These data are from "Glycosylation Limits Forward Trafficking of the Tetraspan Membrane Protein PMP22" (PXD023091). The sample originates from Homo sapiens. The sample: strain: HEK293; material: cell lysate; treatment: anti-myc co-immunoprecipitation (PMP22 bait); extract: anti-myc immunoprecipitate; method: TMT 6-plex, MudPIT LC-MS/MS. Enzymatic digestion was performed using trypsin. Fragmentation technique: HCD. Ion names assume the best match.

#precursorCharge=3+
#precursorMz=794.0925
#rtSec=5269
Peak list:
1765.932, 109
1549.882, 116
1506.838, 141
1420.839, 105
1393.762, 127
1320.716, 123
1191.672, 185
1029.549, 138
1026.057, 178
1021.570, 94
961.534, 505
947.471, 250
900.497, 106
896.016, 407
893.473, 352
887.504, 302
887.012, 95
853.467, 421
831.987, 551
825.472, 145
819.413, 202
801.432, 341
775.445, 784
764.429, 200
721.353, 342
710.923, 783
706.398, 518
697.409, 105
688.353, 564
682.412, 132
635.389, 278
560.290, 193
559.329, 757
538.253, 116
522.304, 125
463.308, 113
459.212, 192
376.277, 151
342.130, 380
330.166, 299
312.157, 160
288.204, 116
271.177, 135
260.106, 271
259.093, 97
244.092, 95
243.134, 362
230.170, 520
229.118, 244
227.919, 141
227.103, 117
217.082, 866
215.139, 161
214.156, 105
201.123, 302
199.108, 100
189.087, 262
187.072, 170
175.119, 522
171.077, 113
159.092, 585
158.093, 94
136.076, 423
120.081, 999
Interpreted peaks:
175.119,y1 +R
288.204,y2 +L
522.304,y4 +AY
635.389,y5 +L
764.429,y6 +E
893.473,y7 +E
682.412,y9²⁺ +LK[TMT6plex]
1420.839,y10 +G
710.923,y10²⁺
1549.882,y11 +E
775.445,y11²⁺
831.987,y12²⁺ +I
896.016,y13²⁺ +Q
961.534,y14²⁺ +M
1026.057,y15²⁺ +E
217.082,b2 +TD
330.166,b3 +L
459.212,b4 +E
158.093,y1-NH3
271.177,y2-NH3
887.012,y13-H2O²⁺
887.504,y13-NH3²⁺
312.157,b3-H2O
189.087,a2
187.072,int(EG)
201.123,int(DL-CO)
215.139,int(LE-CO)
229.118,int(DL)
243.134,int(LE)
259.093,int(EE)
260.106,int(MQ)
136.076,imm Y
230.170,whole tag
Match: TDLEMQIEGLK[TMT6plex]EELAYLR (99%)
Mods: a TMT 6/10/11-plex tag on K11 | Monoisotopic mass: 2379.2559 Da | Precursor error: -0.1 ppm | From protein: Keratin, type I cytoskeletal 16 (KRT16, P08779) | Position in protein: 235-252 | Taxon: Homo sapiens | Stretches of unproven order: T1-D2, L10-K11, A15-Y16